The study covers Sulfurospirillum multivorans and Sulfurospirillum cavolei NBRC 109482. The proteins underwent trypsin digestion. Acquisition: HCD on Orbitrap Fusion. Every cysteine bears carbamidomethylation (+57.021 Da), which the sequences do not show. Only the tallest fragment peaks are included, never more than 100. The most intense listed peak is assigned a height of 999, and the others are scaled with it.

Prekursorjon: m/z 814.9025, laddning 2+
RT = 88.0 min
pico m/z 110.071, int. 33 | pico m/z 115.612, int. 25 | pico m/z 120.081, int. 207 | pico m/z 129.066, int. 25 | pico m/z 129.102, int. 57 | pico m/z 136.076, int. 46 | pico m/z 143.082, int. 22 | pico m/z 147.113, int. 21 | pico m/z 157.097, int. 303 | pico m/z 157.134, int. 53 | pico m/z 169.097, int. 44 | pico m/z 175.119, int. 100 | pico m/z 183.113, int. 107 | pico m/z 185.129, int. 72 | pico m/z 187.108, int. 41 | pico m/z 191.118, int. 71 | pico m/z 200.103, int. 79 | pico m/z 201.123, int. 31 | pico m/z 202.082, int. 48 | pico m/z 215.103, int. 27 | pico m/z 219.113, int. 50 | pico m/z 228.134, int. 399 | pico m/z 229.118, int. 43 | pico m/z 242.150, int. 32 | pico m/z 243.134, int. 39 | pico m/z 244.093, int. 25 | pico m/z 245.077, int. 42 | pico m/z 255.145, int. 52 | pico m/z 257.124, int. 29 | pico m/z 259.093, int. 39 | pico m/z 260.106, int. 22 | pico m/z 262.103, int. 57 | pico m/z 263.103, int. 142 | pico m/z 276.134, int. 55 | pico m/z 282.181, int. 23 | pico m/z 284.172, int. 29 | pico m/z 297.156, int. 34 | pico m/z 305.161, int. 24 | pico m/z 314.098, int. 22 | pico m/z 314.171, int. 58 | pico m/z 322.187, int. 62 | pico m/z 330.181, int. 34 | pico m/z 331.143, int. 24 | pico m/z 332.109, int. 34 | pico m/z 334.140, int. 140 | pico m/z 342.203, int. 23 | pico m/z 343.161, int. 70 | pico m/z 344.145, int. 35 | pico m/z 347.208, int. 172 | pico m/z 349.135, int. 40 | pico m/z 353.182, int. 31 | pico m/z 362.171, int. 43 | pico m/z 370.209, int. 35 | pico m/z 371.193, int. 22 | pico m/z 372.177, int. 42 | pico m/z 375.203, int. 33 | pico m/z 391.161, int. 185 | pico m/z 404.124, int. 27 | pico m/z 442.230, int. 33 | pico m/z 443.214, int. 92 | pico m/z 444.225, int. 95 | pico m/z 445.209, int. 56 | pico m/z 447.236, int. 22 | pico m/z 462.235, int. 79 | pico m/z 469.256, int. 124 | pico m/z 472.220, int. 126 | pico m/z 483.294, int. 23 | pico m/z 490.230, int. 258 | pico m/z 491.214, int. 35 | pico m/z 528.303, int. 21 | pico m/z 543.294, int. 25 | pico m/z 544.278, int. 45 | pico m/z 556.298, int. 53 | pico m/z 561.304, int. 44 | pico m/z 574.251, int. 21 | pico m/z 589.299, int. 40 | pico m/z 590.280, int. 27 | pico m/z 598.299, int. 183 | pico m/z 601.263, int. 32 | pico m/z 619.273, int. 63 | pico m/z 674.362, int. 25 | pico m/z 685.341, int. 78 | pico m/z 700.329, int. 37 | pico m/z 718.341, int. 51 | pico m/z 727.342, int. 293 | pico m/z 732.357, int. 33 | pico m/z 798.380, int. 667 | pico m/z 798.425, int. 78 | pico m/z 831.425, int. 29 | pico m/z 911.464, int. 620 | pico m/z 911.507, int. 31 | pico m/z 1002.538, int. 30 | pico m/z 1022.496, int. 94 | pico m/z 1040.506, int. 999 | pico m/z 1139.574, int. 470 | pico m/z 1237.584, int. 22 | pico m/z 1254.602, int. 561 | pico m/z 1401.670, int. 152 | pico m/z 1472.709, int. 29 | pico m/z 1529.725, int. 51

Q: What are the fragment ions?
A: 175.119 = y1 +R; 322.187 = y2 +F; 469.256 = y3 +F; 598.299 = y4 +E; 727.342 = y5 +E; 798.380 = y6 +A; 911.464 = y7 +L; 1040.506 = y8 +E; 1139.574 = y9 +V; 1254.602 = y10 +D; 1401.670 = y11 +F; 1472.709 = y12 +A; 1529.725 = y13 +G; 157.097 = b2 +VG; 228.134 = b3 +A; 375.203 = b4 +F; 490.230 = b5 +D; 589.299 = b6 +V; 718.341 = b7 +E; 831.425 = b8 +L; 305.161 = y2-NH3; 1022.496 = y8-H2O; 1237.584 = y10-NH3; 472.220 = b5-H2O; 700.329 = b7-H2O; 129.102 = a2; 347.208 = a4; 462.235 = a5; 561.304 = a6; 129.066 = int. GA; 187.108 = int. DV-CO; 191.118 = int. AF-CO; 201.123 = int. VE-CO; 215.103 = int. DV; 219.113 = int. AF; 229.118 = int. VE; 243.134 = int. EL; 259.093 = int. EE; 263.103 = int. FD; 276.134 = int. GAF; 334.140 = int. AFD; 342.203 = int. VEL; 344.145 = int. DVE; 362.171 = int. FDV; 391.161 = int. GAFD; 491.214 = int. FDVE; 120.081 = immonium F

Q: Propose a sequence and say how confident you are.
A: VGAFDVELAEEFFR
Reliability: 0.99
Next best: none
Apparently also in the isolation window: ALEEIELLQQLSNE (2+, m/z 814.92): 185.129 = b2; 262.103 = y2; 314.171 = b3; 349.135 = y3; 443.214 = b4; 556.298 = b5; 590.280 = y5; 685.341 = b6; 798.425 = b7; 911.507 = b8